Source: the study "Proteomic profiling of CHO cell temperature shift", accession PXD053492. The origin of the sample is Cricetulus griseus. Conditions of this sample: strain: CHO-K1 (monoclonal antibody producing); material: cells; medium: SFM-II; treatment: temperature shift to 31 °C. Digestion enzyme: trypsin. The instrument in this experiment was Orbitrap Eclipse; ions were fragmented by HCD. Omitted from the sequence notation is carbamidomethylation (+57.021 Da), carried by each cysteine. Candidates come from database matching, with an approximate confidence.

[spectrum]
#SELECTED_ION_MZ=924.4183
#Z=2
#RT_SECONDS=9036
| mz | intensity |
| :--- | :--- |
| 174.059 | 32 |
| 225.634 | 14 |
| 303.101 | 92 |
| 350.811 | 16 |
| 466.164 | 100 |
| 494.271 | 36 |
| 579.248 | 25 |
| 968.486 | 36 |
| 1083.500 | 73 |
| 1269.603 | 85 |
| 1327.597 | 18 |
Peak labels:
494.271 → y4
968.486 → y8
1269.603 → y10 +WD
174.059 → b1 +(+42.01)-M
303.101 → b2 +E
466.164 → b3 +Y
579.248 → b4 +L
Likeliest peptide: (+42.01)-MEYLWDEMTLTFAR
Estimated probability: 99%
Runners-up: nothing close
Molecular formula: C84H122N18O25S2
Precursor mass error: -2.7 ppm
Cleavages seen: 6 of 13
Precursor neutral mass: 1846.822 Da
Order not fixed by the main ion series: W5-D6, E7-L10, T11-R14